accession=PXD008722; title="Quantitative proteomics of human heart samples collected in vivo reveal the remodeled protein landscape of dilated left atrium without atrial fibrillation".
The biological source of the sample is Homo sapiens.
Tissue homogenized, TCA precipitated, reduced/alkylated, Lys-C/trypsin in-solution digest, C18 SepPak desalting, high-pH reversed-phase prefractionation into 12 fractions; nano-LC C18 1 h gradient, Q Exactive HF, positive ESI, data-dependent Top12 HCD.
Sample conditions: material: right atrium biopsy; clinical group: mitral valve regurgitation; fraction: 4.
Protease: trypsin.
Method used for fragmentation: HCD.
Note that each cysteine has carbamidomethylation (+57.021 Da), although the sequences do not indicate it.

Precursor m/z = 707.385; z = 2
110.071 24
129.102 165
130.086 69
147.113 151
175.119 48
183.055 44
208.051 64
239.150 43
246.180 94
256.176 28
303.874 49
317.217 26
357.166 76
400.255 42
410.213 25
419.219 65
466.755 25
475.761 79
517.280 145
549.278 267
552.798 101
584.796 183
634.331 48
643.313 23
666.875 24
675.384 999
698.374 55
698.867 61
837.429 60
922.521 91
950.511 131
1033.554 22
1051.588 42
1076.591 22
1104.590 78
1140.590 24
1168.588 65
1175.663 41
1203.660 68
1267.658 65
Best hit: VRHAQSGTIM[Oxidation]AVK
Confidence: 99%
Molecular formula: C59H104N20O18S
Matched intensity: 82%
Backbone bonds with an ion: 6 of 12
Species: Homo sapiens
Precursor neutral mass: 1412.755 Da
Residues the ladder does not order: V1-R2, H3-T8
Peaks accounted for: y1 (147.113); y2 (246.180); y3 (317.217); b2 (256.176); b8 (837.429); b8 2+ (419.219); b9 (950.511); b9 2+ (475.761); b10 2+ (549.278); b11 (1168.588); b11 2+ (584.796); b12 (1267.658); b12 2+ (634.331); y1-H2O (129.102); y1-NH3 (130.086); y4-CH4SO (400.255); b2-NH3 (239.150); b8-H2O 2+ (410.213); b9-H2O 2+ (466.755); b10-CH4SO (1033.554); b11-CH4SO (1104.590); b12-CH4SO (1203.660); a9 (922.521); a11 (1140.590); parent-CH4SO 2+ (675.384); parent-H2O 2+ (698.374); parent-NH3 2+ (698.867); Imm-H (110.071)